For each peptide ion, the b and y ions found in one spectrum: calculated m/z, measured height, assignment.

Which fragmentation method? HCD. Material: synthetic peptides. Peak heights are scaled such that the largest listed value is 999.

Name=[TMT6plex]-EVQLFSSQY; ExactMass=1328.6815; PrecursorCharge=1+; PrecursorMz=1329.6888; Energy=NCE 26
x=359.213 y=140 "b1"
x=458.281 y=220 "b2"
x=586.340 y=539 "b3"
x=631.272 y=10 "y5"
x=699.424 y=799 "b4"
x=744.356 y=20 "y6"
x=846.492 y=999 "b5"
x=872.415 y=40 "y7"
x=933.524 y=609 "b6"
x=971.483 y=30 "y8"
x=1020.556 y=400 "b7"
x=1148.615 y=629 "b8"

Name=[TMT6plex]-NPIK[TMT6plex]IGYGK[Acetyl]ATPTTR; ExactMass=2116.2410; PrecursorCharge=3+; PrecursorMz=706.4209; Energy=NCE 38
x=175.119 y=420 "y1"
x=276.167 y=70 "y2"
x=344.213 y=999 "b1"
x=377.214 y=20 "y3"
x=441.266 y=80 "b2"
x=456.308 y=400 "b4++"
x=474.267 y=190 "y4"
x=512.850 y=150 "b5++"
x=541.360 y=150 "b6++"
x=554.350 y=90 "b3"
x=575.315 y=70 "y5"
x=622.892 y=80 "b7++"
x=646.352 y=80 "y6"
x=651.403 y=50 "b8++"
x=736.456 y=150 "b9++"
x=771.974 y=130 "b10++"
x=782.456 y=60 "y12++"
x=816.457 y=30 "y7"
x=822.498 y=120 "b11++"
x=838.998 y=20 "y13++"
x=873.479 y=90 "y8"
x=887.525 y=330 "y14++"
x=911.608 y=20 "b4"
x=921.548 y=10 "b13++"
x=972.072 y=40 "b14++"
x=1024.692 y=10 "b5"
x=1036.542 y=40 "y9"
x=1093.564 y=170 "y10"
x=1206.648 y=80 "y11"
x=1301.798 y=10 "b8"

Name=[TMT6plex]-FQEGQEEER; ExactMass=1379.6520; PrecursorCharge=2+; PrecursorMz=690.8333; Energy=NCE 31
x=175.119 y=669 "y1"
x=304.162 y=999 "y2"
x=377.239 y=370 "b1"
x=433.204 y=260 "y3"
x=505.297 y=240 "b2"
x=634.340 y=420 "b3"
x=747.327 y=430 "y6"
x=819.420 y=310 "b5"
x=876.369 y=180 "y7"
x=948.462 y=480 "b6"
x=1004.428 y=350 "y8"
x=1077.505 y=949 "b7"
x=1206.548 y=519 "b8"

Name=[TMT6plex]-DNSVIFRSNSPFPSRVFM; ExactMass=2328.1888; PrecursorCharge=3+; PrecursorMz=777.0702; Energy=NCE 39
x=150.058 y=98 "y1"
x=297.127 y=169 "y2"
x=345.197 y=422 "b1"
x=368.694 y=28 "y6++"
x=459.240 y=141 "b2"
x=531.301 y=127 "b7++"
x=546.272 y=577 "b3"
x=552.296 y=98 "y4"
x=574.817 y=42 "b8++"
x=631.838 y=84 "b9++"
x=639.328 y=84 "y5"
x=645.341 y=999 "b4"
x=675.354 y=352 "b10++"
x=712.859 y=42 "y12++"
x=723.881 y=113 "b11++"
x=736.381 y=366 "y6"
x=758.425 y=563 "b5"
x=797.415 y=422 "b12++"
x=883.449 y=98 "y7"
x=889.457 y=141 "b14++"
x=905.493 y=127 "b6"
x=935.985 y=56 "y16++"
x=980.502 y=366 "y8"
x=993.007 y=267 "y17++"
x=1067.534 y=127 "y9"
x=1181.577 y=28 "y10"
x=1268.609 y=141 "y11"

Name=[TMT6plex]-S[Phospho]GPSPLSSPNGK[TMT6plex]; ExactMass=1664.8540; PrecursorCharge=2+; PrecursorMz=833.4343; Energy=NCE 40
x=376.276 y=290 "y1"
x=397.169 y=200 "b1"
x=433.297 y=270 "y2"
x=454.190 y=30 "b2"
x=514.801 y=30 "y8++"
x=547.340 y=110 "y3"
x=558.317 y=200 "y9++"
x=638.275 y=30 "b4"
x=644.393 y=999 "y4"
x=731.425 y=330 "y5"
x=818.457 y=310 "y6"
x=931.541 y=30 "y7"
x=1028.594 y=260 "y8"
x=1115.626 y=30 "y9"
x=1212.679 y=40 "y10"
x=1269.700 y=40 "y11"

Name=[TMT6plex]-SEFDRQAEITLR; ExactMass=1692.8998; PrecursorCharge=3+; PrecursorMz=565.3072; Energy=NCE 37
x=175.119 y=749 "y1"
x=288.203 y=80 "y2"
x=317.202 y=80 "b1"
x=389.251 y=180 "y3"
x=432.724 y=260 "b5++"
x=446.245 y=390 "b2"
x=493.791 y=709 "y8++"
x=496.754 y=60 "b6++"
x=502.335 y=420 "y4"
x=532.272 y=120 "b7++"
x=551.304 y=60 "y9++"
x=593.313 y=290 "b3"
x=596.793 y=999 "b8++"
x=624.838 y=220 "y10++"
x=631.377 y=340 "y5"
x=653.335 y=390 "b9++"
x=689.360 y=90 "y11++"
x=702.414 y=470 "y6"
x=703.859 y=460 "b10++"
x=708.340 y=699 "b4"
x=760.401 y=280 "b11++"
x=830.473 y=320 "y7"
x=864.441 y=50 "b5"
x=1192.580 y=40 "b8"

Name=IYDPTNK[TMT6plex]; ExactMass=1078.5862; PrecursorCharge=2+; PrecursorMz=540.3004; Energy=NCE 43
x=277.155 y=70 "b2"
x=344.713 y=180 "y4++"
x=376.276 y=719 "y1"
x=490.319 y=999 "y2"
x=591.366 y=899 "y3"
x=688.419 y=889 "y4"
x=803.446 y=140 "y5"

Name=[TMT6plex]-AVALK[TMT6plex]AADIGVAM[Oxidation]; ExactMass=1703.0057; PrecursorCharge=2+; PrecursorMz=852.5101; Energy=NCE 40
x=166.053 y=110 "y1"
x=237.090 y=90 "y2"
x=301.207 y=270 "b1"
x=400.276 y=200 "b2"
x=471.313 y=290 "b3"
x=506.850 y=110 "b6++"
x=542.368 y=120 "b7++"
x=584.397 y=120 "b4"
x=599.882 y=999 "b8++"
x=656.424 y=110 "b9++"
x=684.934 y=370 "b10++"
x=734.469 y=70 "b11++"
x=769.987 y=20 "b12++"
x=941.655 y=40 "b5"
x=1012.692 y=20 "b6"
x=1083.729 y=20 "b7"
x=1198.756 y=50 "b8"
x=1311.840 y=20 "b9"

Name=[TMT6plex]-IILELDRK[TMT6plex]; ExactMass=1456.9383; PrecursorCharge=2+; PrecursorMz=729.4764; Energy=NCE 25
x=343.254 y=250 "b1"
x=376.276 y=280 "y1"
x=456.338 y=120 "b2"
x=532.377 y=999 "y2"
x=541.842 y=60 "b7++"
x=569.422 y=110 "b3"
x=760.488 y=120 "y4"
x=889.530 y=80 "y5"
x=926.576 y=859 "b6"
x=1002.615 y=160 "y6"
x=1082.677 y=160 "b7"
x=1115.699 y=280 "y7"

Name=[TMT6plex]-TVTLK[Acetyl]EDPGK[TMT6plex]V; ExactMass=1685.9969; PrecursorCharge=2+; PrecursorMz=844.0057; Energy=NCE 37
x=331.218 y=190 "b1"
x=430.286 y=170 "b2"
x=472.287 y=20 "b6++"
x=475.344 y=30 "y2"
x=531.334 y=190 "b3"
x=629.418 y=999 "y4"
x=644.418 y=110 "b4"
x=744.445 y=70 "y5"
x=785.466 y=70 "b10++"
x=814.524 y=100 "b5"
x=873.488 y=60 "y6"
x=943.566 y=70 "b6"
x=1043.593 y=50 "y7"
x=1058.593 y=300 "b7"
x=1156.677 y=30 "y8"
x=1257.725 y=40 "y9"
x=1356.794 y=10 "y10"

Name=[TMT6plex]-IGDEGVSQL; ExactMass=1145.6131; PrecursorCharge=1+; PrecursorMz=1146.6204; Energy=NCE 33
x=260.160 y=10 "y2"
x=343.254 y=350 "b1"
x=347.193 y=40 "y3"
x=400.276 y=130 "b2"
x=515.303 y=999 "b3"
x=644.345 y=390 "b4"
x=701.367 y=559 "b5"
x=800.435 y=569 "b6"
x=804.373 y=10 "y8"
x=887.467 y=310 "b7"
x=1015.526 y=240 "b8"